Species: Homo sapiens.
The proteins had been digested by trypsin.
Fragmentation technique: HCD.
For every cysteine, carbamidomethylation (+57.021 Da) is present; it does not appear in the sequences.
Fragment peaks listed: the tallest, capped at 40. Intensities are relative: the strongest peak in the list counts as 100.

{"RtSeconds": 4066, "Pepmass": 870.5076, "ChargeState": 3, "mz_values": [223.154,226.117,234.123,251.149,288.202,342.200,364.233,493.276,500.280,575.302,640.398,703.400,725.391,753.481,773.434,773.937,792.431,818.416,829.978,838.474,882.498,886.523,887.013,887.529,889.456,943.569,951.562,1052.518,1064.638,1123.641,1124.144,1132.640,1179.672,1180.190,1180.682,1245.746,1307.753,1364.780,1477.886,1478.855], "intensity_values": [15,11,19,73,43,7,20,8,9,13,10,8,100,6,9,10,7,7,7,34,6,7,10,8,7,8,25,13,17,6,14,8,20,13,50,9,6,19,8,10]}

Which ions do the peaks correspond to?
y2 +LR = 288.20, y4 +PD = 500.28, y6 +PQ = 725.39, y7 +L = 838.47, y8 +L = 951.56, y9 +L = 1064.64, y10 +D = 1179.67, y11 +K = 1307.75, y12 +G = 1364.78, y13 +L = 1477.89, y20^2 = 1123.64, y21^2 +L = 1180.19, b2 +LH = 251.15, b3 +L = 364.23, b4 +E = 493.28, b7 +GNK = 792.43, b10 +LQV = 1132.64, b14^2 = 773.43, b15^2 +L = 829.98, b16^2 +L = 886.52, a2 = 223.15, int(PQ) = 226.12, int(DLL) = 342.20, b14^2 iso1 = 773.94, y20^2 iso1 = 1124.14

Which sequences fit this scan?
LHLEGNKLQVLGKDLLLPQPDLR [very high]

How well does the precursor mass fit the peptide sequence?
The expected m/z is 870.5094, making the error -2.1 ppm.